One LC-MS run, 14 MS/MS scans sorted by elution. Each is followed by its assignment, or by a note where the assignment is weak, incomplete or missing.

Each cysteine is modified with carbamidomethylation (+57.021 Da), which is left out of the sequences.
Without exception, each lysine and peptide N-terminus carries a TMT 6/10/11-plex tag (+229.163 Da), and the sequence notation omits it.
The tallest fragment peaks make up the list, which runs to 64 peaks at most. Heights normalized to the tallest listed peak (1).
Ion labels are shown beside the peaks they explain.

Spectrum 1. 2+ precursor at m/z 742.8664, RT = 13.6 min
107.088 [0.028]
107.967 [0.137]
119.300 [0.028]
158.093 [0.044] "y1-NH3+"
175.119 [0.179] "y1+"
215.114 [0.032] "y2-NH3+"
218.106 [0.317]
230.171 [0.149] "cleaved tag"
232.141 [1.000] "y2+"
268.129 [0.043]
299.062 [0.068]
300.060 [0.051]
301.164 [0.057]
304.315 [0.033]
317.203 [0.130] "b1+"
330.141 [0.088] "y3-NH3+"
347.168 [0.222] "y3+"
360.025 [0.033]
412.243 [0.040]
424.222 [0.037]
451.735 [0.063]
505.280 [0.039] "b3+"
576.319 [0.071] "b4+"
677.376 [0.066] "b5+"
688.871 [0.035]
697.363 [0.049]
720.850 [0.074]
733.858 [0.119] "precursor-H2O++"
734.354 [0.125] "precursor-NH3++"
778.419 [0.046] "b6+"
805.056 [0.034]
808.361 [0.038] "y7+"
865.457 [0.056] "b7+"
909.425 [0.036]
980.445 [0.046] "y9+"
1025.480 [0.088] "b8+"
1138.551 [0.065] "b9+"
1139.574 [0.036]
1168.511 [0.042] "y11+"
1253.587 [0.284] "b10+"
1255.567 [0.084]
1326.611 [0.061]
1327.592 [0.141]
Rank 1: SSTATTSCIN(+0.98)GR (prob. 0.99)
Precursor error: +2.9 ppm; Cleavages seen: 10 of 11; Taxon: Rattus norvegicus

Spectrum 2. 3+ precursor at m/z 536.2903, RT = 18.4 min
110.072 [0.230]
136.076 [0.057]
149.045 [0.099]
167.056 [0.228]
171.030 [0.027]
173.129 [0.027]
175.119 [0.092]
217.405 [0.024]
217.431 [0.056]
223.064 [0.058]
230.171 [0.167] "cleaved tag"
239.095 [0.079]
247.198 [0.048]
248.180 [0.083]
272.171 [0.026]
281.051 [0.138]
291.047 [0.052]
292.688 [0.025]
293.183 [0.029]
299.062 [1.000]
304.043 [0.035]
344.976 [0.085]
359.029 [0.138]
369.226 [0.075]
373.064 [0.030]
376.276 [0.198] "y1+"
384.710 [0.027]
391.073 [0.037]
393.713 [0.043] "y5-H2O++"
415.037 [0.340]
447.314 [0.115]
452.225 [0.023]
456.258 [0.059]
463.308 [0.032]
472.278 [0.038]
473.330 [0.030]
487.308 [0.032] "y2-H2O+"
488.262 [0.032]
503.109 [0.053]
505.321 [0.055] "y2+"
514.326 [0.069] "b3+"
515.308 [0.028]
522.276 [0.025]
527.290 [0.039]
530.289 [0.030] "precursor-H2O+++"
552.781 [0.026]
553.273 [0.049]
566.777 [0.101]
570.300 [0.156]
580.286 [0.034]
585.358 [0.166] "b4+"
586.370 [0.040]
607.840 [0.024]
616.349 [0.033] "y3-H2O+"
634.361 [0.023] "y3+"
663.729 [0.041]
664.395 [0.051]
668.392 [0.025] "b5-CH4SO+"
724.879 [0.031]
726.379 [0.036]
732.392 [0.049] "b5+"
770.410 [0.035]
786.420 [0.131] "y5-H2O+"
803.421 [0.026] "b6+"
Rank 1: VGQAM(+15.99)AST(-18.01)EEK (prob. 0.55); or VGQAM(+15.99)AS(-18.01)TEEK (prob. 0.30); or another sequence or form (prob. 0.15)
Positional isomers that this scan does not fully resolve.
Taxon: Rattus norvegicus

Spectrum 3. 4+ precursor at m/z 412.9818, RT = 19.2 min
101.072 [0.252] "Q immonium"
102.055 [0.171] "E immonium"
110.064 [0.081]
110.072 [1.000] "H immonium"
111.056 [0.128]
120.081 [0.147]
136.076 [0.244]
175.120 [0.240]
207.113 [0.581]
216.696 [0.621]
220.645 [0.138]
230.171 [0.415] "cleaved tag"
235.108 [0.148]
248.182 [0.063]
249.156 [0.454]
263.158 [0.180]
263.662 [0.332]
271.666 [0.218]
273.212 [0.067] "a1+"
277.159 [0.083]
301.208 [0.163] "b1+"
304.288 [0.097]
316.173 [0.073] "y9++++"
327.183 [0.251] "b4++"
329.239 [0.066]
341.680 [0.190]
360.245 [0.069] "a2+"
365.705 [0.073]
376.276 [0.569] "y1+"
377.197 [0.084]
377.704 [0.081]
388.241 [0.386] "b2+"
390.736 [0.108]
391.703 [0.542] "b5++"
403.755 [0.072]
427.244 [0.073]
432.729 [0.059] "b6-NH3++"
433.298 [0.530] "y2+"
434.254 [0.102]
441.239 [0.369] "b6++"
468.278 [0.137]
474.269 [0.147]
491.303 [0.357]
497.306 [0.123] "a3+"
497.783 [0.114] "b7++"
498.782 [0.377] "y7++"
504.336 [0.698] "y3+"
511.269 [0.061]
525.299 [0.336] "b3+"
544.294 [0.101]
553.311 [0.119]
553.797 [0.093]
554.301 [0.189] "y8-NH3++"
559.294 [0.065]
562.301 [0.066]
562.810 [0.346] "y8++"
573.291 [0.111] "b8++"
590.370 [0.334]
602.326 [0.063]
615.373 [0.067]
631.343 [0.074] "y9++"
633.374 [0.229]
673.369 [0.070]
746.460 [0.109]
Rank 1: ASHQEVLEAGK and a sodium ion in place of a proton (+21.982 Da), position not fixed by the fragments (prob. 0.90)
Taxon: Rattus norvegicus

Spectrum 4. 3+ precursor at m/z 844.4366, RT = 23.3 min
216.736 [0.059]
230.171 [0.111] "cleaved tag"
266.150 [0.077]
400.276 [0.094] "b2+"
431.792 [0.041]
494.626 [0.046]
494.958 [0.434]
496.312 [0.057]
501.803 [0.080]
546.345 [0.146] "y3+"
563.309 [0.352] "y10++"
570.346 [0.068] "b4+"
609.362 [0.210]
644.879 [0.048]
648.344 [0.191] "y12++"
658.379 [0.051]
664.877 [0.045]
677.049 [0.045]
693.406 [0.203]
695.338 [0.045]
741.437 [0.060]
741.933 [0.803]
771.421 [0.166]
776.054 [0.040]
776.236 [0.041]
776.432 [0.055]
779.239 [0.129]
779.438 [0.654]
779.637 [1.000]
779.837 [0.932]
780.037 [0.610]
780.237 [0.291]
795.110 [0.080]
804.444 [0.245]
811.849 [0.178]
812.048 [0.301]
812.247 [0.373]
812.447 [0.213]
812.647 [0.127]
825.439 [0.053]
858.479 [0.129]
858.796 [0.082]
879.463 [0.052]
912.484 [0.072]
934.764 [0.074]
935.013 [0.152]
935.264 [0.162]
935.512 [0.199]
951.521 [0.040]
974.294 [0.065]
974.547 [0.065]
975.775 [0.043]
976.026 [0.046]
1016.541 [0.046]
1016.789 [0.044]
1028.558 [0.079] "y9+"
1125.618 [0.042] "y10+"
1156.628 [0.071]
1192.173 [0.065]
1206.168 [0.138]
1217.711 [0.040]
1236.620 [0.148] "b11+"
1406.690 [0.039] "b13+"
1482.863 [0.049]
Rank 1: GLP(+15.99)GPP(+15.99)GNNGNP(+15.99)GPP(+15.99)GPSGAP(+15.99)GK (prob. 0.35); or another sequence or form (prob. 0.65)

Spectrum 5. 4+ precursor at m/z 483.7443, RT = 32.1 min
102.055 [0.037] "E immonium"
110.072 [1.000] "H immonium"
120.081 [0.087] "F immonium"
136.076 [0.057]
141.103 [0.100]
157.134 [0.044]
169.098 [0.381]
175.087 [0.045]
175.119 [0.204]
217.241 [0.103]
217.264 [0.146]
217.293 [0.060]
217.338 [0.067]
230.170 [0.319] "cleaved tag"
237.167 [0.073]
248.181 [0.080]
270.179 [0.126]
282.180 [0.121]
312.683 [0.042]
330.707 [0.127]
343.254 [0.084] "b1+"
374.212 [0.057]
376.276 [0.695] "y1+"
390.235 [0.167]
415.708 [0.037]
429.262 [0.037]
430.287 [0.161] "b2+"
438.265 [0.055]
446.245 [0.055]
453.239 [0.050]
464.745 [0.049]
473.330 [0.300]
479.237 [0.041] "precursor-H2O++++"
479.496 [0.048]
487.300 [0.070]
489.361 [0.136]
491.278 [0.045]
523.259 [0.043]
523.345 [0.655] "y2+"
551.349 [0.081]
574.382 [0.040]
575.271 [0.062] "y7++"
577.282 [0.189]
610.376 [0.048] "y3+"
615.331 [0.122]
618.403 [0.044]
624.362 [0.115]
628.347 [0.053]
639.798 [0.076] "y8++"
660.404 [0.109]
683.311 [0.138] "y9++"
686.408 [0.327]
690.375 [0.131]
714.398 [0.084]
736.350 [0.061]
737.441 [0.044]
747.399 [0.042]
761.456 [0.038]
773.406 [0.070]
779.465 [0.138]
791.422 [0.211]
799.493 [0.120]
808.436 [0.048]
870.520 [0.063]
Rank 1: ISHSEEDCLSFK plus a sodium ion in place of a proton (+21.982 Da), site not determined (prob. 0.90)
Taxon: Rattus norvegicus

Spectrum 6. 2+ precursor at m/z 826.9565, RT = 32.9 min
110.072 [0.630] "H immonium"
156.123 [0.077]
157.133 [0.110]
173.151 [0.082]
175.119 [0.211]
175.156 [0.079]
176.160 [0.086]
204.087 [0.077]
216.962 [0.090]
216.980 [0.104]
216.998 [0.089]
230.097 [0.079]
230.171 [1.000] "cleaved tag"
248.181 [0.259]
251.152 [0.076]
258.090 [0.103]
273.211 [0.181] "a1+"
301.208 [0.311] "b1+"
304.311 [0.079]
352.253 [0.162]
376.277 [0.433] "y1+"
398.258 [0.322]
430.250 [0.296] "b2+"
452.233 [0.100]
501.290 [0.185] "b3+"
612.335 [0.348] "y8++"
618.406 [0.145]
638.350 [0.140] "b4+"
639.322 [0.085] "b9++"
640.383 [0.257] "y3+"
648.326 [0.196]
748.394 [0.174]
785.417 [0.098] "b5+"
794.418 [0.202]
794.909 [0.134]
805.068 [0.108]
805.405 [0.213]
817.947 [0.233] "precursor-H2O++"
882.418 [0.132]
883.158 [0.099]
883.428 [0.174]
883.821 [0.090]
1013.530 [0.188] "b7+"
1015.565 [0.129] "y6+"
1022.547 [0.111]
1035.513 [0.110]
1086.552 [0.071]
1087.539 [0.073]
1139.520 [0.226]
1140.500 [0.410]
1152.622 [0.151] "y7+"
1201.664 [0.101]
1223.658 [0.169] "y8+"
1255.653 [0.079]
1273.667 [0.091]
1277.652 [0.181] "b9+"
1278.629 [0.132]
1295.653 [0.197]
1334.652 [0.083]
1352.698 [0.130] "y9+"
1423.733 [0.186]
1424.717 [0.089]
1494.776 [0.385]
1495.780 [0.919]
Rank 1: AEAHFVELEK with a sodium ion in place of a proton (+21.982 Da) (unlocalised) (prob. 0.90)
Taxon: Rattus norvegicus

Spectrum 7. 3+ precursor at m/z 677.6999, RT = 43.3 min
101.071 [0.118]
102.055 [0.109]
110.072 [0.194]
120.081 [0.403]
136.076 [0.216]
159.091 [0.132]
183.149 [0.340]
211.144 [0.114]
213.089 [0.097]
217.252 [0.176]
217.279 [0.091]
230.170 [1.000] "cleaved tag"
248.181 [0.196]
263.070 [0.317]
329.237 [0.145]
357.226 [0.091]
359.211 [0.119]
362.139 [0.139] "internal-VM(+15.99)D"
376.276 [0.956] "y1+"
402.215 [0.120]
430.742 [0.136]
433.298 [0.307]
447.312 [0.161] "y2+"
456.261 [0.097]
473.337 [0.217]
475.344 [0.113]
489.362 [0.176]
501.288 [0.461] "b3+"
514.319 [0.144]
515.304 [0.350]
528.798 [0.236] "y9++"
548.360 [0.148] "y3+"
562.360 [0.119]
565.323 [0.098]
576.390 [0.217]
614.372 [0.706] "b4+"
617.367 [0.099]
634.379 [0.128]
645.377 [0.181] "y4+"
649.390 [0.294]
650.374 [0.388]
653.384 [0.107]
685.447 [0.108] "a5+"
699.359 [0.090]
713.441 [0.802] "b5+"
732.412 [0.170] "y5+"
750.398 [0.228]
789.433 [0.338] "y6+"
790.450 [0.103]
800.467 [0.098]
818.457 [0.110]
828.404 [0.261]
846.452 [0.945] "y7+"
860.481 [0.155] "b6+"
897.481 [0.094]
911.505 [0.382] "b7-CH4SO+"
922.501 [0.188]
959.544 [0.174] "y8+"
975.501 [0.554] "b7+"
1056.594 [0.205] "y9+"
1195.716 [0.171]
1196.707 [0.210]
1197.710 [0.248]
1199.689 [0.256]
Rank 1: GVDIVM(+15.99)DPLGGSD(-18.01)TAK (prob. 0.75); or GVDIVM(+15.99)DPLGGS(-18.01)DTAK (prob. 0.15); or another sequence or form (prob. 0.10)
Positional isomers that this scan does not fully resolve.
Taxon: Rattus norvegicus

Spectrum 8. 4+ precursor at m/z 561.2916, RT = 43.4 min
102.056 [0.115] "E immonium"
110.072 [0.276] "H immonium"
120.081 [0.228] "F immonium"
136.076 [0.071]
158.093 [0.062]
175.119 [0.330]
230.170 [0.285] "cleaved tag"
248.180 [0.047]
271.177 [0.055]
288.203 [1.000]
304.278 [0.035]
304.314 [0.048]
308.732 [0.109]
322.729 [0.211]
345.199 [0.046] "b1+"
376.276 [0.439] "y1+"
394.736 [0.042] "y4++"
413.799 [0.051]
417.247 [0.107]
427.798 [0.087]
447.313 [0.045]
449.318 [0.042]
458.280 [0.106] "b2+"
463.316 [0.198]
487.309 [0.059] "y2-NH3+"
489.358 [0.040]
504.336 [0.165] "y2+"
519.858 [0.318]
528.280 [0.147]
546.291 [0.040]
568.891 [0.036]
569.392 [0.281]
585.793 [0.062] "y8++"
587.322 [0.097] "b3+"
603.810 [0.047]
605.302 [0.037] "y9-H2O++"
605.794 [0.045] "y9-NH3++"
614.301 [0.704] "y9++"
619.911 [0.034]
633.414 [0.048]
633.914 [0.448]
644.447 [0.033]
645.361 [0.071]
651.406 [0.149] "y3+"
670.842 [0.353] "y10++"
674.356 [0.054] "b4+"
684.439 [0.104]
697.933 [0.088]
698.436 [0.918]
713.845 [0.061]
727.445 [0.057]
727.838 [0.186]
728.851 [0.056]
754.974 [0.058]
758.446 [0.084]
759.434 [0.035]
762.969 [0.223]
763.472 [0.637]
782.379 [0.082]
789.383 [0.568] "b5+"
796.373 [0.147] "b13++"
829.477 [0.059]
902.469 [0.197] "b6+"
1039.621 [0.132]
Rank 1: DLESDIIGDTSGHFQK with a sodium ion in place of a proton (+21.982 Da) (unlocalised) (prob. 0.90)

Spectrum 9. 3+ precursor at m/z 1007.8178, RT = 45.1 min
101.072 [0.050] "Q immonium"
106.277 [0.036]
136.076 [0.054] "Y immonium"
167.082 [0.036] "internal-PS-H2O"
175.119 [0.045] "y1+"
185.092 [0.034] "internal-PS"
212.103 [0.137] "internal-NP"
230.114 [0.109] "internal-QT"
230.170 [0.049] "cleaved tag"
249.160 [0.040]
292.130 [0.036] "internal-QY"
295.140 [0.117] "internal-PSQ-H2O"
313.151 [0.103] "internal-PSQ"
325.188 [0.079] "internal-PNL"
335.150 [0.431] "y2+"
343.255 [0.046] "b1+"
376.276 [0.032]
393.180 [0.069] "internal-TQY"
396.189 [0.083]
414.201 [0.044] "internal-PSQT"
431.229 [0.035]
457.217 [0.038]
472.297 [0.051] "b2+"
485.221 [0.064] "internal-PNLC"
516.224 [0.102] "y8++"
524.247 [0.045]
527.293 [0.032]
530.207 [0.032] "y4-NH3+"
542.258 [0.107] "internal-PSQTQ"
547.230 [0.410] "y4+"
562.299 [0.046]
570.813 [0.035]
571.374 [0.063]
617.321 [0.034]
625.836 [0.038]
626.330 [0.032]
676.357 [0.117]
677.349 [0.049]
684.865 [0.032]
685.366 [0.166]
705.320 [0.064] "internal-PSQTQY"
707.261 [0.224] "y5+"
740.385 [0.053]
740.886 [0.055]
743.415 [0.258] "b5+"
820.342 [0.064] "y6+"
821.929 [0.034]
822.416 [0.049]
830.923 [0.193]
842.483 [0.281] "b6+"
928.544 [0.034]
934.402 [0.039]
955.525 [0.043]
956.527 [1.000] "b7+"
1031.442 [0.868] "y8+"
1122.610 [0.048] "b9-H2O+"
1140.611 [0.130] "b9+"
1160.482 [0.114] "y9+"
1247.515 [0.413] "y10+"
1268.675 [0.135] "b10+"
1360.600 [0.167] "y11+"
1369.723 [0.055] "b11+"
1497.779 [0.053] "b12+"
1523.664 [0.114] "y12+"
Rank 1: IEVGDVNPSQTQYISEPNLCPDCR via the M+1 peak (prob. 0.99)
Cleavages seen: 18 of 23

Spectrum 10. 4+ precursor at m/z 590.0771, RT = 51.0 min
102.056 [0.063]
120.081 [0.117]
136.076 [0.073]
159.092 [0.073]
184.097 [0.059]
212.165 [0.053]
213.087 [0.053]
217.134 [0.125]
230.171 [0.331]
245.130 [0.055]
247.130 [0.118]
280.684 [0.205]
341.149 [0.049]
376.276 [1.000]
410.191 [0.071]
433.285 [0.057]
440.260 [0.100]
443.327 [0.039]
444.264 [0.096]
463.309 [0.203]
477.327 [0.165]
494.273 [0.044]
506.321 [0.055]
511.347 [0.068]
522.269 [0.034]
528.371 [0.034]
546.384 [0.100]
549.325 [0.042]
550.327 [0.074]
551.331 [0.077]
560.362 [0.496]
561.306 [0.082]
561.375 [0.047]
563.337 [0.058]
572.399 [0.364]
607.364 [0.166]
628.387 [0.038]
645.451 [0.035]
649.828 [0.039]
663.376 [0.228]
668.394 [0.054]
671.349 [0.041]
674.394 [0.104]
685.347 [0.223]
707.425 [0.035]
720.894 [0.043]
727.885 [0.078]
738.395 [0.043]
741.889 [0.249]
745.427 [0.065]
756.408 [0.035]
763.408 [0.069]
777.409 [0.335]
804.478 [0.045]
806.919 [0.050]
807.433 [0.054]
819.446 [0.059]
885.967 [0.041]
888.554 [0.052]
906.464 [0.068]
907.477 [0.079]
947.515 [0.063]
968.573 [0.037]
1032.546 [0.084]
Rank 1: unknown

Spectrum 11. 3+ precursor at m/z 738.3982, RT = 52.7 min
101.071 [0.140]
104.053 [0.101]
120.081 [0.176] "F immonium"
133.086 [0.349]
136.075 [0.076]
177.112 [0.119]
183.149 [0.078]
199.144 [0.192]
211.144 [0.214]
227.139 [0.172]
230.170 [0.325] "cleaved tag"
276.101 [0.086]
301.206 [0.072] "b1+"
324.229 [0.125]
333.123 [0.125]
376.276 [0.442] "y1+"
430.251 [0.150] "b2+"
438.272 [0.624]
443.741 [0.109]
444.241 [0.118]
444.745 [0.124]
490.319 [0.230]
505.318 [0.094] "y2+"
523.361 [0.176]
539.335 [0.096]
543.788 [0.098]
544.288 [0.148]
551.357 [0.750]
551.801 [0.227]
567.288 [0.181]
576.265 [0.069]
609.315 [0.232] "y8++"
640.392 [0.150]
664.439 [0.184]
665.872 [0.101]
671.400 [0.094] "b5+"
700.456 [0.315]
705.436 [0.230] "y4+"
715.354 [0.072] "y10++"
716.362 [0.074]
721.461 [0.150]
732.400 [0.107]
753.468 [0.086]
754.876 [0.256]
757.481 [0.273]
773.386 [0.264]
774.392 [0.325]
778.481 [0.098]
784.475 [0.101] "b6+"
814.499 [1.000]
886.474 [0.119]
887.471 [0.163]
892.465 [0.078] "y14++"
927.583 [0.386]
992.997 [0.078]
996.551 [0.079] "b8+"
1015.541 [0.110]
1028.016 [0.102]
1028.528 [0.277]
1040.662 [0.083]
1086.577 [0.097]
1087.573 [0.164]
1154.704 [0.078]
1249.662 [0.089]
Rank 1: AELGALPDDFIDSLEK with a sodium ion in place of a proton (+21.982 Da); the site is not settled (prob. 0.90)
Taxon: Rattus norvegicus

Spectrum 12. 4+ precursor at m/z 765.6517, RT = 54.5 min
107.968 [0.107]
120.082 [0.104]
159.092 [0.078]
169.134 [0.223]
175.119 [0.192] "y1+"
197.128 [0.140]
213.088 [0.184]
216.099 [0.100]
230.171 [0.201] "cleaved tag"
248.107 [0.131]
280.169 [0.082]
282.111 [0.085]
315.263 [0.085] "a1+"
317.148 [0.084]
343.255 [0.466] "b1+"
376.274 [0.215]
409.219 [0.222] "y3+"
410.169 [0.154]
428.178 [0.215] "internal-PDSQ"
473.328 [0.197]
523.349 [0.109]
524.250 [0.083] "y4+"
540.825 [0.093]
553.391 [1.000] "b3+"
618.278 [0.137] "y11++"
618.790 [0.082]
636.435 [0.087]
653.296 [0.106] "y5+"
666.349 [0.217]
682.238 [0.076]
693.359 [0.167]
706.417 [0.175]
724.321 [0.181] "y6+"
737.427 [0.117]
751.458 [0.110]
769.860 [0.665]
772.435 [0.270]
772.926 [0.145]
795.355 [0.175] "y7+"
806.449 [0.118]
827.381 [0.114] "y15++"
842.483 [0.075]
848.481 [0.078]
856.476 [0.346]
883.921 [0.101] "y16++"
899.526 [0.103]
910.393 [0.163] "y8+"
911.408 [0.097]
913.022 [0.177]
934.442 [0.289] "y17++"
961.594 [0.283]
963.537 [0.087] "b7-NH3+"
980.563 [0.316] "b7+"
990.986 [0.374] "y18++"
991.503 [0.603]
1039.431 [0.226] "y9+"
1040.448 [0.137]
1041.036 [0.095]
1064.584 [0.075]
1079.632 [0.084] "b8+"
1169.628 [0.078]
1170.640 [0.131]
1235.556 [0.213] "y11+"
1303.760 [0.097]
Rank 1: LPIPDSQVLTIDPALPVEDAAEDYAR + a sodium ion in place of a proton (+21.982 Da) (site open) (prob. 0.90)

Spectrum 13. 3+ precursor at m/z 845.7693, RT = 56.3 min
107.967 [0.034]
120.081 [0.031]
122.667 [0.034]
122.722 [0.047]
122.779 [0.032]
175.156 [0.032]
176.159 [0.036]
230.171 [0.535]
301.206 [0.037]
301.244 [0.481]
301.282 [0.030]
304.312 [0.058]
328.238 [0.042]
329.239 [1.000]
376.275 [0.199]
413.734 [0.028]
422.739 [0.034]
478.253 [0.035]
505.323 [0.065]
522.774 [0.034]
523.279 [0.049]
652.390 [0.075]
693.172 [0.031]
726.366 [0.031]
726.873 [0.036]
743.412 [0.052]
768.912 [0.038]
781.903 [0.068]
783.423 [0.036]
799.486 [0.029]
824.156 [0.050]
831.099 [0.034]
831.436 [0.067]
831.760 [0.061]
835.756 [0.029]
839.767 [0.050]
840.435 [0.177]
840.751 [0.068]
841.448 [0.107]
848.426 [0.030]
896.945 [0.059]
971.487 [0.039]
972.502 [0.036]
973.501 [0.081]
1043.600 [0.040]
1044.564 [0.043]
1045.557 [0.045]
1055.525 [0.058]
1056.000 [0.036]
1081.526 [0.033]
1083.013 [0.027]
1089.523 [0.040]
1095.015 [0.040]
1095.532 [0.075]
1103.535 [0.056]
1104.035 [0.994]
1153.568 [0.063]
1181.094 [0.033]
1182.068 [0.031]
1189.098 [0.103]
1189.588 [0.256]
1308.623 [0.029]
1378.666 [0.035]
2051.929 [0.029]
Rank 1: unassigned

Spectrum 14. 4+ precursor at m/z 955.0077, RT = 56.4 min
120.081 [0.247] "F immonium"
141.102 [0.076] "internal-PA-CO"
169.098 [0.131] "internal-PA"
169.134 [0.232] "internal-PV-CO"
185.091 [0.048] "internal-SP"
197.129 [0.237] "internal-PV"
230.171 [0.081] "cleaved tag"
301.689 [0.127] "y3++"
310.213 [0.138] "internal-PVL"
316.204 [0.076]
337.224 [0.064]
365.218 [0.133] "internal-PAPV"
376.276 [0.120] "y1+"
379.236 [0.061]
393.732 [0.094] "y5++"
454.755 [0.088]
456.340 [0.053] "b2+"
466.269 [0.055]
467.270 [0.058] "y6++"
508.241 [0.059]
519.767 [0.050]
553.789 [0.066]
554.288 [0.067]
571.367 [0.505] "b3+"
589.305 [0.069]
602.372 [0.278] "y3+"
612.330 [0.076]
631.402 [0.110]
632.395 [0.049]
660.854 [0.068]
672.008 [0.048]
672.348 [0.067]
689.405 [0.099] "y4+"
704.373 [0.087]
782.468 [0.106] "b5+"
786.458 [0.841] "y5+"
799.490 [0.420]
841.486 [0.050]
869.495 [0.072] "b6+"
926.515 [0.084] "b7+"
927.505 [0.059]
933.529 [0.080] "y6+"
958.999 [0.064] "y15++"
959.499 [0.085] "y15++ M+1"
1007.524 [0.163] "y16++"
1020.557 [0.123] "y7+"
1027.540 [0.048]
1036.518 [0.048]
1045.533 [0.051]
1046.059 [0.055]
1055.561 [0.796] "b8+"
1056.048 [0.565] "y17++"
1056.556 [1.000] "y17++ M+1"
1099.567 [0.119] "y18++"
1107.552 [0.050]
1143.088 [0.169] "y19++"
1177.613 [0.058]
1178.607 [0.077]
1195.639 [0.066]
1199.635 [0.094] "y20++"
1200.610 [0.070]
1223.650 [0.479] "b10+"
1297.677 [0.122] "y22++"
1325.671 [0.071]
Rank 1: ILDPNSGEPAPVLSSPPPTDLSTFLSFPSPEK plus a sodium ion in place of a proton (+21.982 Da), site not determined (prob. 0.90)
Taxon: Rattus norvegicus

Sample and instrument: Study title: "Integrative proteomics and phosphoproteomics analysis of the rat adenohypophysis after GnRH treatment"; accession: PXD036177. In terms of species, the sample is from Rattus norvegicus. Experimental condition: material: adenohypophysis; multiplexed conditions: negative control and GnRH (gonadorelin) treated. Cleaved with trypsin. Fragmentation: HCD; instrument: Q Exactive HF.